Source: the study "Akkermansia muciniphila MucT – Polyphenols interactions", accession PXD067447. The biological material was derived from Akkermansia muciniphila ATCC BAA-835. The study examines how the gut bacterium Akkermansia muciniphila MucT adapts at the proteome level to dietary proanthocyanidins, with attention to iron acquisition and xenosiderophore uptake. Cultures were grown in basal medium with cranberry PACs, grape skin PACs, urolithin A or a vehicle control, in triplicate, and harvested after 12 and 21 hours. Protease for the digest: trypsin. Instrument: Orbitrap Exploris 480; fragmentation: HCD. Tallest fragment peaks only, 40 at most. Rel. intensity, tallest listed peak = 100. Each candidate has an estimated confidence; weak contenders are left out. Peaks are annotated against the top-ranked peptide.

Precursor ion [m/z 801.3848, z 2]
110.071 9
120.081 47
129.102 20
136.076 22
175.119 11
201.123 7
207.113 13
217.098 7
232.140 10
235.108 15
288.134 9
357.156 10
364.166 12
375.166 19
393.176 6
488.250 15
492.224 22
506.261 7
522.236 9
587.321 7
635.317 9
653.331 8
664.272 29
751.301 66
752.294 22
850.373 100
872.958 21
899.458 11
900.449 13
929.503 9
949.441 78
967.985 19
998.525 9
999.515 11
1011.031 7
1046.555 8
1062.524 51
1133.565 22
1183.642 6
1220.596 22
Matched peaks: y1 +R (175.12), y2 +G (232.14), y4 +ME (492.22), y6 +GD (664.27), y7 +S (751.30), y8 +V (850.37), y9 +V (949.44), y10 +L (1062.52), y11 +A (1133.57), y12 +S (1220.60), b2 +FS (235.11), b6 (653.33), b2-H2O (217.10), b3-H2O (364.17), b5-H2O (522.24), b6-H2O (635.32), a2 (207.11), internal-SFSA (393.18), imm. F (120.08)
Peptide call: FSFSALVVSGDMEGR, very high, 99%
PTMs: none
Elemental formula: C70H108N18O23S
Precursor mass error: -0.3 ppm
Matched intensity: 67%
Bonds covered: 11 of 14
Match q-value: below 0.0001
Protein match: Small ribosomal subunit protein uS5 (rpsE, B2UQM7)
Location: 27-41
Species: Akkermansia muciniphila
Precursor neutral mass: 1600.755 Da
Stretches of unproven order: F1-S2, G10-D11, M12-E13